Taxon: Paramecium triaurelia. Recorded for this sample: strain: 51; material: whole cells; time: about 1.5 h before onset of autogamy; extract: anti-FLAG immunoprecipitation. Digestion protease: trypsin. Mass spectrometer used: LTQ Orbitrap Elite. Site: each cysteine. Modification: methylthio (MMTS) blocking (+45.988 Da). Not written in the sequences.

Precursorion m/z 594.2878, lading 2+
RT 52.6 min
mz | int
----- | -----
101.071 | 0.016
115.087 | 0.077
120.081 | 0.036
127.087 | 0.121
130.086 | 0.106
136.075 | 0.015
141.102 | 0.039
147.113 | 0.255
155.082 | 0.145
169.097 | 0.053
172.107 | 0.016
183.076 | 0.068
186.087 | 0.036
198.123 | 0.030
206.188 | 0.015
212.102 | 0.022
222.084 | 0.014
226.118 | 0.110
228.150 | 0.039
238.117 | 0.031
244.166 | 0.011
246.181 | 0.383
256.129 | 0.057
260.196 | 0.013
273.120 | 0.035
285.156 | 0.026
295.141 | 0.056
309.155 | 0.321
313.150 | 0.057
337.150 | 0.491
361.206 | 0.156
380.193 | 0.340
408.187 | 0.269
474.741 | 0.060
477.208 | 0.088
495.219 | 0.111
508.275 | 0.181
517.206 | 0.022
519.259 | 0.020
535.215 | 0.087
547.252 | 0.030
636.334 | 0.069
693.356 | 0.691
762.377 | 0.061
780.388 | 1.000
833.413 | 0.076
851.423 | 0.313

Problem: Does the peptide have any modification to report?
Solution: Yes. Present: cyclisation to pyroglutamate on the N-terminus.

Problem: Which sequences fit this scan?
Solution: (-17.03)-QAGPASGQFDVK, probability 0.99

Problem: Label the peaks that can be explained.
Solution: 101.071 immonium Q | 120.081 immonium F | 130.086 y1-NH3+ | 141.102 int(PA-CO) | 147.113 y1+ | 155.082 a2+ | 169.097 int(PA) | 183.076 b2+ | 186.087 int(GQ) | 212.102 a3+ | 222.084 b3-H2O+ | 226.118 int(AGP) | 238.117 int(PAS-H2O) | 246.181 y2+ | 256.129 int(PAS) | 273.120 int(SGQ) | 309.155 a4+ | 313.150 int(GPAS) | 337.150 b4+ | 361.206 y3+ | 380.193 a5+ | 408.187 b5+ | 474.741 y9++ | 477.208 b6-H2O+ | 495.219 b6+ | 508.275 y4+ | 535.215 b7-NH3+ | 636.334 y5+ | 693.356 y6+ | 762.377 y7-H2O+ | 780.388 y7+ | 833.413 y8-H2O+ | 851.423 y8+

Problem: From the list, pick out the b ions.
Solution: b2, b4, b5 and b6.

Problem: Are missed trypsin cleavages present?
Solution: No, none.